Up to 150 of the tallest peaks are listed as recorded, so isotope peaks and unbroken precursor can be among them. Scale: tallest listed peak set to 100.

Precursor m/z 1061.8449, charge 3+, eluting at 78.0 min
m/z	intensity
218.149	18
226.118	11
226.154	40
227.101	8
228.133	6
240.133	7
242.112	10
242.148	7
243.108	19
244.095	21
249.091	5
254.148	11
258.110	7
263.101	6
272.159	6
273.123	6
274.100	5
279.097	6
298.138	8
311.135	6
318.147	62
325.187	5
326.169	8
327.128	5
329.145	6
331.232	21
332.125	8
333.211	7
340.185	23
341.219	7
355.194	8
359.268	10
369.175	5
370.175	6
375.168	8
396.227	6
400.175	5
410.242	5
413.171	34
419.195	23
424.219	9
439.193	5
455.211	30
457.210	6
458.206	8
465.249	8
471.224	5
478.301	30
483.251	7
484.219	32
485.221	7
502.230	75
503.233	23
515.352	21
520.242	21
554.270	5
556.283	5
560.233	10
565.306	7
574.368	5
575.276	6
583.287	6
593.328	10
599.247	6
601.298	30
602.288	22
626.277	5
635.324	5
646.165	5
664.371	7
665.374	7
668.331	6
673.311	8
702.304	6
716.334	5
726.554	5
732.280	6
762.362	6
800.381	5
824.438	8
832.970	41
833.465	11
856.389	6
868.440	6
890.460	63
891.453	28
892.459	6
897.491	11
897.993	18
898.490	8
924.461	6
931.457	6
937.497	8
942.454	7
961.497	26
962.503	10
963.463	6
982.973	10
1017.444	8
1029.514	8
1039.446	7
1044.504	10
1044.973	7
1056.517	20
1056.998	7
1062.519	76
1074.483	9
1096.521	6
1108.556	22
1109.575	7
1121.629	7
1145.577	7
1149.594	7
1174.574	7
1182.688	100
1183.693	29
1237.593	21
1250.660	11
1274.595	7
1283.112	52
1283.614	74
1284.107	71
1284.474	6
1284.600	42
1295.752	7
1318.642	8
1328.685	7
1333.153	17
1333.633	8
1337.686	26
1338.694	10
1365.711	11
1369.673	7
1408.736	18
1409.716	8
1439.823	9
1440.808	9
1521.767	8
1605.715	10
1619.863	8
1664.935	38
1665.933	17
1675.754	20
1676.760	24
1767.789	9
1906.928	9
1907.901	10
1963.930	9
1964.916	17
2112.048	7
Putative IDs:
  [Carbamidomethyl]-LM[Oxidation]TTVPLEDFGPWEEKEFAPEADFLAK - probable
Modifications: carbamidomethylation on the N-terminus and oxidation on M2; Molecular formula: C147H215N31O46S; Error: -0.9 ppm; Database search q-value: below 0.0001; Protein's organism: Phaeodactylum tricornutum; Neutral mass: 3182.513 Da; Order taken from the database: L1-M2, P6-F10, P12-E15, P20-E21, A26-K27
What each peak is:
ion	m/z
y2	218.149
y3	331.232
y4	478.301
y5	593.328
y6	664.371
y8	890.460
y9	961.497
y10	1108.556
y11	1237.593
y12	1365.711
y16	1906.928
y17	1963.930
y22(2+)	1283.112
b2	318.147
b3	419.195
b4	520.242
y22-NH3(2+)	1274.595
b2-CH4SO	254.148
b3-CH4SO	355.194
b4-H2O	502.230
b5-H2O	601.298
int(APE)	298.138
int(PLE)	340.185
int(APEA)	369.175
int(PLED)	455.211
int(PEADF)	560.233
b4-H2O 13C	503.233
y9 13C	962.503
y22(2+) 13C	1283.614
y22(2+) 13C2	1284.107
y22(2+) 13C3	1284.600

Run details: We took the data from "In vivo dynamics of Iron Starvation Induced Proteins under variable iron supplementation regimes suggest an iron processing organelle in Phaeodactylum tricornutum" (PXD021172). Organism(s): Phaeodactylum tricornutum. The sample: material: cells. Digested with trypsin. Spectrometer: Q Exactive Plus.